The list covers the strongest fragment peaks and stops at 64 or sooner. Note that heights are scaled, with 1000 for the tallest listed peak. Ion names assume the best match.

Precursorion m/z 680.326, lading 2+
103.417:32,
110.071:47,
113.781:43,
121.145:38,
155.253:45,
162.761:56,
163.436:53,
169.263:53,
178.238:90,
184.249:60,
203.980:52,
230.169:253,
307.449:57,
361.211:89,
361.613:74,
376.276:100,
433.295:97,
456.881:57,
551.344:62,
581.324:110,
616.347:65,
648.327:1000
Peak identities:
* 376.276 = y(1) +K(+229.16)
* 361.211 = b(1) +(+229.16)-M
* 648.327 = precursor-CH4SO²⁺
* 230.169 = whole tag
Proposed peptides: {"(+229.16)-MSC(+57.02)M(+15.99)DNK(+229.16)": "very likely, 85%", "(+229.16)-M(+15.99)SC(+57.02)MDNK(+229.16)": "long shot, 5%"}
Positional isomers that this scan does not fully resolve.
PTMs: a TMT 6/10/11-plex tag on the N-terminus, carbamidomethylation on C3, oxidation on M4 and a TMT 6/10/11-plex tag on K7 | Elemental formula: C48[13C]8H96N12[15N]2O18S3 | Monoisotopic mass: 1358.6398 Da | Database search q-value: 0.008 | Organism: Felis catus | Stretches of unproven order: S2-N6

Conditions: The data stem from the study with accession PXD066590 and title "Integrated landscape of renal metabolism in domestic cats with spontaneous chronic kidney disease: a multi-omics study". organism=Felis catus. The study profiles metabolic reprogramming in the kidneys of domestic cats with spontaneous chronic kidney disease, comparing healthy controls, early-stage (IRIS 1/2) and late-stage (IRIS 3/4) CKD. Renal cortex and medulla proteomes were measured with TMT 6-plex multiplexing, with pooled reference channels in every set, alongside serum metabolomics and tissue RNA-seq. The sample: material: kidney cortex. Proteolysis was carried out with trypsin. MS instrument: Orbitrap Fusion Lumos.